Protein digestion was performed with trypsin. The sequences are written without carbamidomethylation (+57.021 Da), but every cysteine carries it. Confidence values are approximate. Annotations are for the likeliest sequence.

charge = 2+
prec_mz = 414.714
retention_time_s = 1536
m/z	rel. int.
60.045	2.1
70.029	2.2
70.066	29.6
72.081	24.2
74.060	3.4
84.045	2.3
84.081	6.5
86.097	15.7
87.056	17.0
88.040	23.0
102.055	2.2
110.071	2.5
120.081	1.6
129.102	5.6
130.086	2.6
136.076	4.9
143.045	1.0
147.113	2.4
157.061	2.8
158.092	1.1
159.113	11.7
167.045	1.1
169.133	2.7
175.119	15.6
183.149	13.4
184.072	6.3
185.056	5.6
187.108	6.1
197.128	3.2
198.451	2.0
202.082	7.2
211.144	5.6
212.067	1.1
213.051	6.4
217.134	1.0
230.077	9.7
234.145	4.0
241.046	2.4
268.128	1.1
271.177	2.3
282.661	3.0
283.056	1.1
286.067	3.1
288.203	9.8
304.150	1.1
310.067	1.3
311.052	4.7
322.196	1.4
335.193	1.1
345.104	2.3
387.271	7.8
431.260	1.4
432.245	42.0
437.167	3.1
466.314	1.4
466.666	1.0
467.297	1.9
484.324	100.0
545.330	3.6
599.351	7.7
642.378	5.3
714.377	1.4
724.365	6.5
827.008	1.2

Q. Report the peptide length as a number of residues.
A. It contains 7 residues.

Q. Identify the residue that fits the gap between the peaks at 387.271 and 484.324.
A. Observed difference: 97.053. Matching residue: proline (P). Residue mass: 97.053.

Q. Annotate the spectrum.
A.
175.12: y1 +R
288.20: y2 +L
387.27: y3 +V
484.32: y4 +P
599.35: y5 +D
714.38: y6 +D
230.08: b2 +ND
345.10: b3 +D
158.09: y1-NH3
271.18: y2-NH3
466.31: y4-H2O
467.30: y4-NH3
212.07: b2-H2O
213.05: b2-NH3
87.06: a1
202.08: a2
169.13: int(PV-CO)
197.13: int(PV)
70.07: immonium P
72.08: immonium V
86.10: immonium L/I
88.04: immonium D

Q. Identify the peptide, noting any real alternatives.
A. NDDPVLR
Certainty: near certain, 99%
Competing matches: nothing close
Probable second peptide in the scan: VSPIPTSK [z=2] - y1 147.11, b2 187.11, y2 234.15, y3 335.19, y4 432.25, y5 545.33, y6 642.38